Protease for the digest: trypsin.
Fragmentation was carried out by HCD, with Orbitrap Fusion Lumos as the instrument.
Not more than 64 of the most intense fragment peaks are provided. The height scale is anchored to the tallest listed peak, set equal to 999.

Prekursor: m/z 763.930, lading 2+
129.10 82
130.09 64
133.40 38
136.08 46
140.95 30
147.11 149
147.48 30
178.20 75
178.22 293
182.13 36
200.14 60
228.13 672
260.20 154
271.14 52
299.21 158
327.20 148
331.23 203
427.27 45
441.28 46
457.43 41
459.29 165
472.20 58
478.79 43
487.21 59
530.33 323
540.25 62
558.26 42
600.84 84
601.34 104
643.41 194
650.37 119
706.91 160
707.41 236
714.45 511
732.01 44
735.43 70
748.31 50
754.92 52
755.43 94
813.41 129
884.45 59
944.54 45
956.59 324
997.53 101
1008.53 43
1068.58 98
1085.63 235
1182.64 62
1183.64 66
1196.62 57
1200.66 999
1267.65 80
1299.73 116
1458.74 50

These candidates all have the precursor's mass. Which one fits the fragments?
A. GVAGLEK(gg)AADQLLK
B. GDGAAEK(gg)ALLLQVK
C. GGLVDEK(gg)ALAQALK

Answer: C
Series b and y, matched ions: 7 for A, 2 for B and 24 for C.

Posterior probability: 99%
Peak identities: 129.10 is y1-H2O, 130.09 is y1-NH3, 147.11 is y1, 200.14 is a3, 228.13 is b3, 260.20 is y2, 271.14 is AQA internal, 299.21 is a4, 327.20 is b4, 331.23 is y3, 427.27 is K(gg)AL internal, 459.29 is y4, 478.79 is y8++, 487.21 is DEK(gg) internal, 530.33 is y5, 600.84 is y10++, 601.34 is y10++ isotope, 643.41 is y6, 650.37 is y11++, 706.91 is y12++, 707.41 is y12++ isotope, 714.45 is y7, 735.43 is y13++, 754.92 is precursor-H2O++, 755.43 is precursor-NH3++, 813.41 is b7, 884.45 is b8, 956.59 is y8, 997.53 is b9, 1068.58 is b10, 1085.63 is y9, 1182.64 is y10-H2O, 1183.64 is y10-NH3, 1196.62 is b11, 1200.66 is y10, 1267.65 is b12, 1299.73 is y11